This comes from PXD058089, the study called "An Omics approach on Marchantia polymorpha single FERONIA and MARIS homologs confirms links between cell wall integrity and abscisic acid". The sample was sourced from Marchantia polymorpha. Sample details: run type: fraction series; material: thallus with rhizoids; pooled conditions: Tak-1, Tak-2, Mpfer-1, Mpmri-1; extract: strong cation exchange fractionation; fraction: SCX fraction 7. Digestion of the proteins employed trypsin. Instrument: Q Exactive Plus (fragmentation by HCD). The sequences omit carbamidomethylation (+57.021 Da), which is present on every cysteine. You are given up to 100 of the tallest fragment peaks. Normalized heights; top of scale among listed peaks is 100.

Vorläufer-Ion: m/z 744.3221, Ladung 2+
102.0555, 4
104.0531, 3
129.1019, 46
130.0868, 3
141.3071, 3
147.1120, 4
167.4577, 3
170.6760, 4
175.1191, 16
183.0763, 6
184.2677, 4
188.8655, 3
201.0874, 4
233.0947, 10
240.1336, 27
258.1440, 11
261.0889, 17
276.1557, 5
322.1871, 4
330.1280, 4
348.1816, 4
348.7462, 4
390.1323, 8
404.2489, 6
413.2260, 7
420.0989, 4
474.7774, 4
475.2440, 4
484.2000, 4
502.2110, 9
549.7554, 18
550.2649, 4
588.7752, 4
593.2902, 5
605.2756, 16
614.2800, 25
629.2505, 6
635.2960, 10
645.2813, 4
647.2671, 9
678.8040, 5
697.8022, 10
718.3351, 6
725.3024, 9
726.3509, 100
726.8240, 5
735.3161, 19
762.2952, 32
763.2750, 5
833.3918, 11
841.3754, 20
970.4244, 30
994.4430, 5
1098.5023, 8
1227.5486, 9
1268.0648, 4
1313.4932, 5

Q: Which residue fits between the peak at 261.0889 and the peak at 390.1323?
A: Delta = 129.0434; match: glutamate (E) (residue mass 129.0426).

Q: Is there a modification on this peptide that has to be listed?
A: No reportable modification.

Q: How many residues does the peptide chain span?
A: 12 residues long.

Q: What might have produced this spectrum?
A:
* MEEKEDPSETHR (near certain)

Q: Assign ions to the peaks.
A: 175.12 is y1, 413.23 is y3, 726.35 is y6, 841.38 is y7, 970.42 is y8, 1098.50 is y9, 549.76 is y9^2+, 1227.55 is y10, 614.28 is y10^2+, 678.80 is y11^2+, 261.09 is b2, 390.13 is b3, 647.27 is b5, 762.30 is b6, 605.28 is y10-H2O^2+, 629.25 is b5-H2O, 233.09 is a2, 735.32 is p-H2O^2+, 240.13 is EK-H2O internal, 258.14 is EK internal, 502.21 is EKED internal, 102.06 is immonium E, 104.05 is immonium M

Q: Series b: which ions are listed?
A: b2, b3, b5 and b6.

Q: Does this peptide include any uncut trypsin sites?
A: 1, C-terminal to K4.

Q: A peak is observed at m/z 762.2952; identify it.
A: The signal at m/z 762.2952 is annotated b6: the first 6 residues (MEEKED), charge 1+.